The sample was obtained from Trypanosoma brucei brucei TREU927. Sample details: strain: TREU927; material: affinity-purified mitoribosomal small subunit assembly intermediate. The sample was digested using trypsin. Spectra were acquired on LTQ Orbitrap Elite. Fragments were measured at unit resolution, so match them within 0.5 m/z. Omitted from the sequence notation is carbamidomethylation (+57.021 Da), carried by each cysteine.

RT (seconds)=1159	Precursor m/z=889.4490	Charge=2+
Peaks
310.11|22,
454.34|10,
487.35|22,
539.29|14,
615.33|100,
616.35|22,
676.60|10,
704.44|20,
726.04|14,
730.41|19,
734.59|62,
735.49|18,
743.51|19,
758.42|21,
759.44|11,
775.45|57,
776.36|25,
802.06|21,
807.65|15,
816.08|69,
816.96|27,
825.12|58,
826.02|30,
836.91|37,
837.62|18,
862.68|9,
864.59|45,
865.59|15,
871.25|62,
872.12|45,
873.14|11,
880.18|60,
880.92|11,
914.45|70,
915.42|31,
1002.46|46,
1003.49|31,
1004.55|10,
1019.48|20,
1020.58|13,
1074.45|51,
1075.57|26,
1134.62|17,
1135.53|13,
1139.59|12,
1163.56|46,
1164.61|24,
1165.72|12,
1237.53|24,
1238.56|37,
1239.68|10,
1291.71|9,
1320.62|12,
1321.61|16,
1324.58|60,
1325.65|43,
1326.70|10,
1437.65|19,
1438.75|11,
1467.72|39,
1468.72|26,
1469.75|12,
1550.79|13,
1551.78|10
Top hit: KVIISYCPSN(deam)GAPNTR [confident]
Mods: deamidation on N10 | Molecular formula: C76H124N22O25S | Monoisotopic mass: 1776.8829 Da | Precursor error: +0.3 ppm | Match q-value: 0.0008 | Protein: Large ribosomal subunit protein mL43 (Tb04.3I12.430, Q583E5) | Order not shown by the fragments: K1-V2, P8-S9, G11-A12, P13-R16
Identified fragments: 615.33 [y6], 914.45 [y9], 1324.58 [y12], 880.18 [parent-H2O(2+)], 1074.45 [y10], 1163.56 [b10], 864.59 [b7], 1325.65 [y12 13C], 915.42 [y9 13C], 1075.57 [y10 13C], 1237.53 [y11], 1164.61 [b10 13C], 487.35 [y4], 616.35 [y6 13C], 704.44 [b6], 730.41 [y7], 1437.65 [y13], 865.59 [b7 13C], 1550.79 [y14], 1438.75 [y13 13C], 1551.78 [y14 13C], 454.34 [b4], 1291.71 [b12]